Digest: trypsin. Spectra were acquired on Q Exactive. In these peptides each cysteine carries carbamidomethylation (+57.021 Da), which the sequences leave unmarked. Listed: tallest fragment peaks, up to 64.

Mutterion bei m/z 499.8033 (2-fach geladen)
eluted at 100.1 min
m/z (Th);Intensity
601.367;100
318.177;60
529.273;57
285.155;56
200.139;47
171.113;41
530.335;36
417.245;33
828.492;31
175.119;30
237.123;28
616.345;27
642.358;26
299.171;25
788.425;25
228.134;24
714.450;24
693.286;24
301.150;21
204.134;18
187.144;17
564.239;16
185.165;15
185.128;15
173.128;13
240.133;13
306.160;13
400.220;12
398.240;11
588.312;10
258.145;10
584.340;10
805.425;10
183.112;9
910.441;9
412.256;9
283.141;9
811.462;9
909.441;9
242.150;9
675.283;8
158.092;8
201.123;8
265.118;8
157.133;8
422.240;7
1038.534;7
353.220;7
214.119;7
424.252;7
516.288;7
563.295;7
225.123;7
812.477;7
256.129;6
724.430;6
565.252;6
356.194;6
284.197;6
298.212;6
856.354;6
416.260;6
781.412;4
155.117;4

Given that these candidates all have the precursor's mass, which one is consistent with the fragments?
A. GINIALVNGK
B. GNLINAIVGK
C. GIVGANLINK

Answer: A
Matched b and y ion counts: 10 for A, 5 for B and 4 for C.

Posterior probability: 0.99
Fragment matches: int(IA-CO) (157.133) | b2 (171.113) | int(IA) (185.128) | int(IN-CO) (200.139) | y2 (204.134) | int(VN) (214.119) | int(IN) (228.134) | int(ALV) (284.197) | b3 (285.155) | int(IAL) (298.212) | int(NIA) (299.171) | y3-NH3 (301.150) | y3 (318.177) | b4 (398.240) | y4-NH3 (400.220) | int(INIA) (412.256) | y4 (417.245) | y5 (530.335) | y6-NH3 (584.340) | y6 (601.367) | y7 (714.450) | y8-NH3 (811.462) | y8 (828.492)